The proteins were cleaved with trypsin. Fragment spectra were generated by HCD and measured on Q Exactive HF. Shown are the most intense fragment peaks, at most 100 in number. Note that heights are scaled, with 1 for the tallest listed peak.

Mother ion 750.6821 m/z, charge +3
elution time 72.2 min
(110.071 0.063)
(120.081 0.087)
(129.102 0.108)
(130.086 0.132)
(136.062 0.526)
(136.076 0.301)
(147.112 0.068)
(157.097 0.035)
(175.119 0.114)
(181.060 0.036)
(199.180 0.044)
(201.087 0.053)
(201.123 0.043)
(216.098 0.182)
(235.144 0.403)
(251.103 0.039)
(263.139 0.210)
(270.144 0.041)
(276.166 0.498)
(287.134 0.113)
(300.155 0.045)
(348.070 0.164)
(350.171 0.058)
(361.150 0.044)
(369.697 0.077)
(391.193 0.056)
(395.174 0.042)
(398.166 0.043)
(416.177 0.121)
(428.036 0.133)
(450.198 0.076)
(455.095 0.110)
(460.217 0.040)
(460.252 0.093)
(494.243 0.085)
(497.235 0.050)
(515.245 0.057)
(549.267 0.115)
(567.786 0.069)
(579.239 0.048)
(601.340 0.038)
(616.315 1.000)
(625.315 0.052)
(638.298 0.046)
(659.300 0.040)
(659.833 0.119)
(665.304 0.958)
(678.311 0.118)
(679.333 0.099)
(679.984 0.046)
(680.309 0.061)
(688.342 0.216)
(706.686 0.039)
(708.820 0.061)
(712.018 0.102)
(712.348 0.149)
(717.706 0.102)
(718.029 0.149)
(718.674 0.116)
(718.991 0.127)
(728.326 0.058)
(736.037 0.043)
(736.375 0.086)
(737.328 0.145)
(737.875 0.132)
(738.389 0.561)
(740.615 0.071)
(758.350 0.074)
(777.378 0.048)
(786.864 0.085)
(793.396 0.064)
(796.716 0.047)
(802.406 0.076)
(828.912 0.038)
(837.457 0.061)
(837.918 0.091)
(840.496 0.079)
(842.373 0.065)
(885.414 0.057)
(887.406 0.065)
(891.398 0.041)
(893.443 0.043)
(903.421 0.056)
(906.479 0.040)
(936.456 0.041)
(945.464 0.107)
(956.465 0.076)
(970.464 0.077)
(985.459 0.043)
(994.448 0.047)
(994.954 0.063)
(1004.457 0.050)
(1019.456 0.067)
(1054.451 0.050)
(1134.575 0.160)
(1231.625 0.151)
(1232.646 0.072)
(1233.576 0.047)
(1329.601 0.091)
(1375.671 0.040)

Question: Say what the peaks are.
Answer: 110.071 H immonium; 129.102 VG-CO internal; 136.076 Y immonium; 157.097 VG internal; 175.119 y1; 201.087 AE internal; 216.098 SQ internal; 235.144 a2; 251.103 YS internal; 263.139 b2; 276.166 y2; 287.134 SQA internal; 300.155 AEV internal; 350.171 b3; 369.697 y6(2+); 391.193 y3; 416.177 SQAE internal; 450.198 YSQA internal; 460.217 b4-H2O; 549.267 b5; 567.786 y10-H3PO4(2+); 616.315 y11-H3PO4(2+); 659.833 y12-H3PO4(2+); 665.304 y11(2+); 678.311 b6; 688.342 y13-H3PO4(2+); 708.820 y12(2+); 728.326 y13-H2O(2+); 737.328 y13(2+); 737.875 y14-H3PO4(2+); 738.389 y6; 777.378 b7; 786.864 y14(2+); 837.457 y7; 837.918 y16-H3PO4(2+); 842.373 y15-H2O(2+); 903.421 b9-H2O; 906.479 y8-H3PO4; 945.464 y18-H3PO4(2+); 994.448 y18(2+); 994.954 y18(2+) iso1; 1004.457 y8; 1134.575 y10-H3PO4; 1231.625 y11-H3PO4; 1329.601 y11; 1375.671 y13-H3PO4

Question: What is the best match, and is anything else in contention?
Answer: VYSQAEVGSPPMS(ph)VPHLDTR (firm)

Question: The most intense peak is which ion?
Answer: m/z: 616.315 | Ion: y11-H3PO4(2+) | Description: the last 11 residues (PPMSVPHLDTR), charge 2+ after loss of phosphoric acid

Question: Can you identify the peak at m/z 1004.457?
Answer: m/z 1004.457, ion y8, the last 8 residues (SVPHLDTR), charge 1+.